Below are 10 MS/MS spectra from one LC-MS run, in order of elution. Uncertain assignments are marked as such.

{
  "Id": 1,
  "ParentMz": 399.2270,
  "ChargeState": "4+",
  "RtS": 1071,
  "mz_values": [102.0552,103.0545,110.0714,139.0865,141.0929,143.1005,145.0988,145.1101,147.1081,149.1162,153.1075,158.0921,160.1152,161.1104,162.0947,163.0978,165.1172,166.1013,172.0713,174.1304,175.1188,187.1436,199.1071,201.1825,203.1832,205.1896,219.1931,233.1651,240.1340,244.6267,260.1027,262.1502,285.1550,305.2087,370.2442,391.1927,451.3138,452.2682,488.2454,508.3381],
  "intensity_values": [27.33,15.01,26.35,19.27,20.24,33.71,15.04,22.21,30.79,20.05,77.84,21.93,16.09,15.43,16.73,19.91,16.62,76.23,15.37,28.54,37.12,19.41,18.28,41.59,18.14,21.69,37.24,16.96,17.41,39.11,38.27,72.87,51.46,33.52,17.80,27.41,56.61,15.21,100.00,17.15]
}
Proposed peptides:
1) LGNIEFK(+304.21)PESR	high
Chemical formula: C64[13C]7H116N19[15N]O21
Backbone bonds with an ion: 5 of 10
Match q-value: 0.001
Peak labels:
y4	488.25
y2	262.15
b3	285.16
y4++	244.63
y1	175.12
y3	391.19
imm(E)	102.06
y1-NH3	158.09

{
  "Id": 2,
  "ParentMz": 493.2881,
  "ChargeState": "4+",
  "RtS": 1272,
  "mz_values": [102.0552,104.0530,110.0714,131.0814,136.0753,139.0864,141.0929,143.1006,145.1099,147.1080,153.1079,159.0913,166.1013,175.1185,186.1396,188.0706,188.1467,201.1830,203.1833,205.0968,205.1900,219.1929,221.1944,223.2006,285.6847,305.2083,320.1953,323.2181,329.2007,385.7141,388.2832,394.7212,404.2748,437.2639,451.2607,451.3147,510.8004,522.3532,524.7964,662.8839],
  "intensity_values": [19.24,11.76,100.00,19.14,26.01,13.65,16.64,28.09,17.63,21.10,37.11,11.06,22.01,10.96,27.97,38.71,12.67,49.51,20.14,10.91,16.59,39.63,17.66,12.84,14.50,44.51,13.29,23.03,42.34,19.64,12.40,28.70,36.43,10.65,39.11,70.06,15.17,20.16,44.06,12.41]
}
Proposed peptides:
1) (+304.21)-KHSMLFIEASAK(+304.21)	medium
2) K(+304.21)HSMLFIEASAK(+304.21)	very low
Positional isomers that this scan does not fully resolve.
Peak labels (best match):
imm(H)	110.07
y1	451.31
whole tag	305.21
b6++	524.80
b3++	329.20
b5++	451.26
b4++	394.72
y2	522.35
b4-H2O++	385.71
imm(E)	102.06
b2++	285.68
b3-H2O++	320.20
imm(M)	104.05

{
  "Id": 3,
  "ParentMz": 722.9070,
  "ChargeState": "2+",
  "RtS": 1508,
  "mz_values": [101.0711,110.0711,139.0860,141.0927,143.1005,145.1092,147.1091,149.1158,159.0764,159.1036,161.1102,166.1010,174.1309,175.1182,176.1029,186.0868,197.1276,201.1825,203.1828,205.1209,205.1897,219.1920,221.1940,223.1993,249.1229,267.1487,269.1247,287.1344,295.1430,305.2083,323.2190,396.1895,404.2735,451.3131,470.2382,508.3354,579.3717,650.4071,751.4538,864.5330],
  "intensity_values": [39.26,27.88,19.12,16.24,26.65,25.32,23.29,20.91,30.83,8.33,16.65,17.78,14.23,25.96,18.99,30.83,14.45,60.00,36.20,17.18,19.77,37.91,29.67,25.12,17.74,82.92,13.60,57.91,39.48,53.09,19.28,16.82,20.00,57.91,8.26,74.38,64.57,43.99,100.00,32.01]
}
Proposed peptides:
1) FFTGQITAAGK(+304.21)	high
Chemical formula: C60[13C]7H105N16[15N]O18
Backbone bonds with an ion: 8 of 10
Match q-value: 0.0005
Peak labels:
y5	751.45
a2	267.15
y2	508.34
y3	579.37
int. TGQ	287.13
y1	451.31
whole tag	305.21
y4	650.41
b2	295.14
imm(Q)	101.07
y6	864.53
b3	396.19

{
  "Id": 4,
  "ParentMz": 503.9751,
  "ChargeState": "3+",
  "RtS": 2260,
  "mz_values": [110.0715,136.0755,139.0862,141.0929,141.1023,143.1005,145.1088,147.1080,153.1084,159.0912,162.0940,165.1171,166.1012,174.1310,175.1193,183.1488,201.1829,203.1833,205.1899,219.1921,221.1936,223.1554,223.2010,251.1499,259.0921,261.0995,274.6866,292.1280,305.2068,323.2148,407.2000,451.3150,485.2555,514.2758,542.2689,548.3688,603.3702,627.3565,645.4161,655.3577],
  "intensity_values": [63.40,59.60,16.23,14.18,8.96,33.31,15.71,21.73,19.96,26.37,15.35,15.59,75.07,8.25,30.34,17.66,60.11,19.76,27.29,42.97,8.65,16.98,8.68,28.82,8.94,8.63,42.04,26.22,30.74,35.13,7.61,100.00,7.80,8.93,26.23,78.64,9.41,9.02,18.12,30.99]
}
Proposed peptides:
1) YQIHIPLPPK(+304.21)	high
Chemical formula: C66[13C]7H116N17[15N]O16
Backbone bonds with an ion: 6 of 9
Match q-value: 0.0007
Peak labels:
y1	451.32
y2	548.37
imm(H)	110.07
imm(Y)	136.08
y2++	274.69
y3++	323.21
b5	655.36
int. IH	251.15
b4	542.27
b2	292.13
y3	645.42
int. IH-CO	223.16
a5	627.36
a4	514.28

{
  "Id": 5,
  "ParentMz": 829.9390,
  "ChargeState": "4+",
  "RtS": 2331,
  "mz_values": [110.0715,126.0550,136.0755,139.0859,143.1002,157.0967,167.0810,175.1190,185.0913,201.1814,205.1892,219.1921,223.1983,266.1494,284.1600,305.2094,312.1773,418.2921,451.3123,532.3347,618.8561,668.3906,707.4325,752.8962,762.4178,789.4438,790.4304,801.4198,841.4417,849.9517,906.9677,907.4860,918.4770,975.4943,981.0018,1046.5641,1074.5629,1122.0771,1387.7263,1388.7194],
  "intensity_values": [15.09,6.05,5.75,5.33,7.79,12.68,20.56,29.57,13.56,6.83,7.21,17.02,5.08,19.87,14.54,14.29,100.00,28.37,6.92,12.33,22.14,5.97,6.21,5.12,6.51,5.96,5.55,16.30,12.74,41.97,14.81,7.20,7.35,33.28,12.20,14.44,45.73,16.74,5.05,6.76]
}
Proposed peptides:
1) (+304.21)-LNEQEGVPSVFNPPPSRPLQVNTAD(+14.02)HR	very low
2) (+304.21)-LNEQEGVPSVFNPPPSR(+14.02)PLQVNTADHR	very low
Positional isomers that this scan does not fully resolve.
Peak labels (best match):
y2	312.18
b7	1074.56
y15++	849.95
b6	975.49
y1	175.12
b1	418.29
int. PS-H2O	167.08
int. VPS-H2O	266.15
y20++	1122.08
y14++	801.42
imm(H)	110.07
y16++	906.97
int. VPS	284.16
a7	1046.56
whole tag	305.21
int. PS	185.09
y15-NH3++	841.44
int. GV	157.10
b2	532.33
b5	918.48
y13++	752.90

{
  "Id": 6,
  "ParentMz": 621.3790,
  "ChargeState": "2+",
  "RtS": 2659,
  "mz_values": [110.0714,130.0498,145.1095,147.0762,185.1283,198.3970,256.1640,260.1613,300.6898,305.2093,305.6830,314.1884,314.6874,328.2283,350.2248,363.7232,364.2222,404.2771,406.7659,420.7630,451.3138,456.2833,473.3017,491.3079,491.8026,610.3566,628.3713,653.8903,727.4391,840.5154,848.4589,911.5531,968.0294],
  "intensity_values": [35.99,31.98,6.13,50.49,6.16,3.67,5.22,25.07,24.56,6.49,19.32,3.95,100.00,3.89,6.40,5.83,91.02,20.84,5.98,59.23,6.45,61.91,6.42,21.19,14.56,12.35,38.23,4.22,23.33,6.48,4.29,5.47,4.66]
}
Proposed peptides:
1) (+304.21)-VSHVLAALQ	high
Chemical formula: C49[13C]7H96N15[15N]O15
Backbone bonds with an ion: 8 of 8
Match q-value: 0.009
Peak labels:
b4++	364.22
b6++	456.28
b5++	420.76
y1	147.08
b3	628.37
imm(H)	110.07
y1-NH3	130.05
y2	260.16
b4	727.44
b2	491.31
b1	404.28
b7++	491.80
b3-H2O	610.36
whole tag	305.21
b5	840.52
b2-H2O	473.30
int. LA	185.13
b6	911.55
int. LAA	256.16

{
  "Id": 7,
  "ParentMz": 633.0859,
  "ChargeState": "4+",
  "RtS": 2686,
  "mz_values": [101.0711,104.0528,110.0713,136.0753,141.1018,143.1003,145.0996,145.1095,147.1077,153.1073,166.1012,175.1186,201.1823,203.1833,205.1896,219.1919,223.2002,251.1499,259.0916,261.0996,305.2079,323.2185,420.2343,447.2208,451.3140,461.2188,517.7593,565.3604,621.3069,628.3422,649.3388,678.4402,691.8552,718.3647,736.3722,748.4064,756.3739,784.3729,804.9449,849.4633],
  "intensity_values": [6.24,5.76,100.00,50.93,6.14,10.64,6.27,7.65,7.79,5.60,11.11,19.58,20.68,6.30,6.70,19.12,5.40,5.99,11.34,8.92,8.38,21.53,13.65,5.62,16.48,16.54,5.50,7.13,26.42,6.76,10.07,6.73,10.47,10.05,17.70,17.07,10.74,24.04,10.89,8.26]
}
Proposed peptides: no peptide assigned

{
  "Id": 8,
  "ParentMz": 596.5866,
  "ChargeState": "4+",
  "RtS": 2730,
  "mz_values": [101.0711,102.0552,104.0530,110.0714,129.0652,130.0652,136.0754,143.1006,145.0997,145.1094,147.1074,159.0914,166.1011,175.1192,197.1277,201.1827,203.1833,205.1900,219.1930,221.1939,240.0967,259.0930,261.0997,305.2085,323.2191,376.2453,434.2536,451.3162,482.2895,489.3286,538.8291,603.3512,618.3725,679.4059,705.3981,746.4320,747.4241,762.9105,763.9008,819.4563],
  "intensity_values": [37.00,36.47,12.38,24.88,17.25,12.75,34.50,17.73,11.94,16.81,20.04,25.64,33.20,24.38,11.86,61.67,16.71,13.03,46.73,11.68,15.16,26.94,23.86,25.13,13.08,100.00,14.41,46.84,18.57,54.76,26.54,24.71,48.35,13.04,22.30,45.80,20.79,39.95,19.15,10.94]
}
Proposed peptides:
1) (+304.21)-ALEQLN(+0.98)GFELAGRPMK(+304.21)	fairly high
Chemical formula: C92[13C]14H175N27[15N]2O30S
Backbone bonds with an ion: 11 of 15
Peak labels:
b1	376.25
b2	489.33
b3	618.37
y1	451.32
b4	746.43
y11++	762.91
imm(Q)	101.07
imm(E)	102.06
y7++	538.83
y8++	603.35
y10++	705.40
y6++	482.29
int. AG	129.07
y3	679.41
imm(M)	104.05
y12++	819.46

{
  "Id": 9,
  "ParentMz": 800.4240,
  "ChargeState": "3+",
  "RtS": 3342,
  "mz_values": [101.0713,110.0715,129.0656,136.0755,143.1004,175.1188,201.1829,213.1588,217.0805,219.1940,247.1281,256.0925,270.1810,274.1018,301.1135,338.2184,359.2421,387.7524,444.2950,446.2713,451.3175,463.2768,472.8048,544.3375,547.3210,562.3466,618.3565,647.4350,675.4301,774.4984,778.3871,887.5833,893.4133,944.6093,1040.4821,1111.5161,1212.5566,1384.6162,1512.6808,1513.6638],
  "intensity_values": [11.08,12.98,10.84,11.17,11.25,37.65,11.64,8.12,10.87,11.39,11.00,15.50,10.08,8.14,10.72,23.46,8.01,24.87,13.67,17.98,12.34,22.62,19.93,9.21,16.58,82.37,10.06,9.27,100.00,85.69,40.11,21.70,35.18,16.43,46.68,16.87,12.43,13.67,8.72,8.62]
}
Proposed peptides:
1) (+304.21)-GVVIVLGAGDTAFDC(+57.02)ATSALR with an M+2 precursor	fairly high
Chemical formula: C97[13C]7H173N28[15N]O33S
Backbone bonds with an ion: 12 of 20
Peak labels:
y9	1040.48
y7	778.39
y1	175.12
y8	893.41
y4	446.27
y10	1111.52
y5	547.32
int. GDT-H2O	256.09
y13	1384.62
y11	1212.56
int. GAGD	301.11
int. VLG	270.18
y6	618.36
y15	1512.68
int. GDT	274.10
y3	359.24

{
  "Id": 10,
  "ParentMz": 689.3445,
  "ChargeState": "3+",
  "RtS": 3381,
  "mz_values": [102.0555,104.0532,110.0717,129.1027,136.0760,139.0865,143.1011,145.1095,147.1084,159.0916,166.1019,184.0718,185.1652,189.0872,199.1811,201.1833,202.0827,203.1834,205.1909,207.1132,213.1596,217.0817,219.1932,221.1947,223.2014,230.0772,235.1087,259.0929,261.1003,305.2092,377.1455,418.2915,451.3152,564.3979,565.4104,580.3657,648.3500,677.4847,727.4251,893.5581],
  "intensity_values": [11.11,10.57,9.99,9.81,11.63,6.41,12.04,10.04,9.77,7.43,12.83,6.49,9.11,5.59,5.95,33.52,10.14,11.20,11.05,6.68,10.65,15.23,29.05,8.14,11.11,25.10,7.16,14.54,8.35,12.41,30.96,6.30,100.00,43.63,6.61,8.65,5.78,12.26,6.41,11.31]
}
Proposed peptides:
1) NDFMGAM(+15.99)SFGVSELLK(+304.21)	low
2) NDFM(+15.99)GAMSFGVSELLK(+304.21)	very low
Positional isomers that this scan does not fully resolve.
Peak labels (best match):
y1	451.32
y2	564.40
b3	377.15
b2	230.08
int. SE	217.08
whole tag	305.21
y3	677.48
y5	893.56
imm(E)	102.06
imm(M)	104.05
a2	202.08
int. SF	235.11
int. SF-CO	207.11
int. SE-CO	189.09

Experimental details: Proteins were digested with trypsin. Measurements were performed with Q Exactive as the instrument.